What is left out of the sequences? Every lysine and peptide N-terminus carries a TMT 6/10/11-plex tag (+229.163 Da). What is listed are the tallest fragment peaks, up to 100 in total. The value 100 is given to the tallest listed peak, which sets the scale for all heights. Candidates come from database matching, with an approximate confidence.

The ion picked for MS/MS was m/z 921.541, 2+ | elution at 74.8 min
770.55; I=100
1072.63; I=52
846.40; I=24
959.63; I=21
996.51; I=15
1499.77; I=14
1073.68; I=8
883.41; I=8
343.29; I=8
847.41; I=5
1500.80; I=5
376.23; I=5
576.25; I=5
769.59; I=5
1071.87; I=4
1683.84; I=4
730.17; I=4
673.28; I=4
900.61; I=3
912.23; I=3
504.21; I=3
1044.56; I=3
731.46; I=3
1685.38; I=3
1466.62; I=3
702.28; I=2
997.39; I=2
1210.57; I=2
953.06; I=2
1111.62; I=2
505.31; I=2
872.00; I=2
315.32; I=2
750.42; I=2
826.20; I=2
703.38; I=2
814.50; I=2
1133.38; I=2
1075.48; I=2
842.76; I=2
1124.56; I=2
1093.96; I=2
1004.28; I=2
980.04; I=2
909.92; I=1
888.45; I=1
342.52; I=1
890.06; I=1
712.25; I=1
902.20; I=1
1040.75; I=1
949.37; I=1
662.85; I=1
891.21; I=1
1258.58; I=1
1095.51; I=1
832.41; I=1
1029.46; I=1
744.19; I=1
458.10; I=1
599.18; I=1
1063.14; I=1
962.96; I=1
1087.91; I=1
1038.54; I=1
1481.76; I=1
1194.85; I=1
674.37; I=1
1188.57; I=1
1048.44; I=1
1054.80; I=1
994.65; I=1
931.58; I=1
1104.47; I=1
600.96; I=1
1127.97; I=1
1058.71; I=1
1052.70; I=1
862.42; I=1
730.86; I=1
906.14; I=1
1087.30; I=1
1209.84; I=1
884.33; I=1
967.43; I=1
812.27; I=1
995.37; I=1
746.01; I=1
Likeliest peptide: LPSGFDLIPPAEK (prob. 99%)
Monoisotopic mass: 1841.0704 Da
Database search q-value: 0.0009
Protein's organism: Homo sapiens
Order not shown by the fragments: P2-F5, A11-E12
Peaks accounted for: {"y1": 376.23, "y3": 576.25, "y4": 673.28, "y5": 770.55, "y6": 883.41, "y7": 996.51, "y8": 1111.62, "y12": 1499.77, "y12^2": 750.42, "b1": 343.29, "b5": 731.46, "b6": 846.40, "b7": 959.63, "b8": 1072.63, "b12": 1466.62, "a1": 315.32, "a8": 1044.56, "y4+i": 674.37, "b6+i": 847.41, "y6+i": 884.33, "y7+i": 997.39, "b8+i": 1073.68, "y12+i": 1500.80}

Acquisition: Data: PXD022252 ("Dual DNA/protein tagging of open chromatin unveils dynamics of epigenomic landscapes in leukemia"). The specimen is from Homo sapiens. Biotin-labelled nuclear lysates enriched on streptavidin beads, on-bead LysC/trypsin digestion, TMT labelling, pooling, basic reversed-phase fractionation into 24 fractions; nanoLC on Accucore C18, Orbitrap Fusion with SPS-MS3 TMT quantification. The sample: material: nuclear lysate; extract: streptavidin enrichment of biotin-tagged chromatin proteins. The proteins were cleaved with trypsin. Tandem mass spectra were obtained on LTQ Orbitrap by means of CID fragmentation. MS2 resolution: low (0.5 m/z tolerance).